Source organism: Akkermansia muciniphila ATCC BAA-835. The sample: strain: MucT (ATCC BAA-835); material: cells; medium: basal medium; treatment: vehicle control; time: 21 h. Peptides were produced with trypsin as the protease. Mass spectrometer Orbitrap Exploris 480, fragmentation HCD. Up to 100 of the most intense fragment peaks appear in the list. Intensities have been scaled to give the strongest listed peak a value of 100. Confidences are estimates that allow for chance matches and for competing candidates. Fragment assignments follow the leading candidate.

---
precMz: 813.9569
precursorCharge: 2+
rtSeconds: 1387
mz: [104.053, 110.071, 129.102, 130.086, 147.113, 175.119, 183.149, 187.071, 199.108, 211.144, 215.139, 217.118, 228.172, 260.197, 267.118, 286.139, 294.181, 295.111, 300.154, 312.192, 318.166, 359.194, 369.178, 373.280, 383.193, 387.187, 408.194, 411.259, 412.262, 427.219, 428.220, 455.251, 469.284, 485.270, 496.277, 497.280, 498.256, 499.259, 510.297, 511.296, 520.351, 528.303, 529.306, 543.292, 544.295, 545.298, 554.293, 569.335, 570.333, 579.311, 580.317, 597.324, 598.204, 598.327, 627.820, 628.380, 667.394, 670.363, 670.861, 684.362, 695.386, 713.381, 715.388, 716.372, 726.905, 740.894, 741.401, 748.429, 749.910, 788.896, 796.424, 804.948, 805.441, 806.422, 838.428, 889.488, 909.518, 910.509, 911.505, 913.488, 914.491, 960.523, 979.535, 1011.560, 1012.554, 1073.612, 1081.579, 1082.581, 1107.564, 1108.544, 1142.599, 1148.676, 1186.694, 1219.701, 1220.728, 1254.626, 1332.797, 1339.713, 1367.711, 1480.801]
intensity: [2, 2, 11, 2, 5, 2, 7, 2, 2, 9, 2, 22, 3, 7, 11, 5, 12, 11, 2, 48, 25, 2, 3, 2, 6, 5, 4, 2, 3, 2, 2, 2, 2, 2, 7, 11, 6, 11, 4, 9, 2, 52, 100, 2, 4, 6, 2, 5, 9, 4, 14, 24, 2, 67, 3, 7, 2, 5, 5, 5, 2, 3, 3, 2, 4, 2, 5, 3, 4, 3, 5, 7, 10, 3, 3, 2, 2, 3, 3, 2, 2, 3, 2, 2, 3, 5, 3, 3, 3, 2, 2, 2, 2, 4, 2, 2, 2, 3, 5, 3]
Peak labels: 267.118 is a2; 129.102 is y1-H2O; 295.111 is b2; 805.441 is precursor-NH3^2; 260.197 is y2; 804.948 is precursor-H2O^2; 684.362 is b11^2; 147.113 is y1; 1367.711 is b11; 408.194 is b3; 1219.701 is y10; 960.523 is b8-H2O; 1107.564 is b9; 748.429 is y12^2; 1339.713 is a11; 627.820 is b10^2; 1480.801 is b12; 740.894 is b12^2; 1332.797 is y11; 554.293 is b9^2; 1254.626 is b10; 520.351 is y4; 104.053 is M immonium; 130.086 is y1-NH3; 373.280 is y3; 1148.676 is y9
Peptide call: MYLASQRKEFILK, probability 0.90
Modified residues: none | Formula: C75H123N19O19S | Precursor error: +1.8 ppm | Intensity explained: 16% | Bond coverage: 8 of 12 | Species: Akkermansia muciniphila | Order not fixed by the main ion series: S5-E9